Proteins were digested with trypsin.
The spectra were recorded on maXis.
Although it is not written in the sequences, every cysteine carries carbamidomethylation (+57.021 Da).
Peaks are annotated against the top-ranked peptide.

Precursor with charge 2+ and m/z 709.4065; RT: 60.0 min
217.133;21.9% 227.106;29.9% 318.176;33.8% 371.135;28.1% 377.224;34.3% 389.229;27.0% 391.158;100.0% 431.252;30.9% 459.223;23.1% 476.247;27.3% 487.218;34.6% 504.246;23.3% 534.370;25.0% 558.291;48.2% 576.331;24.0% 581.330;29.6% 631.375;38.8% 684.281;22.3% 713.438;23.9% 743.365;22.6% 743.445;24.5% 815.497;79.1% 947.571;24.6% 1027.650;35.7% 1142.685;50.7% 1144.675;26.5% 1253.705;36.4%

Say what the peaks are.
  318.176 y3
  631.375 y6
  815.497 y8
  1027.650 y10
  1142.685 y11
  391.158 b3
  504.246 b4
  487.218 b4-NH3
  476.247 a4

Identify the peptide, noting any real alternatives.
FQDLVALSLIGNK (confidence 0.99)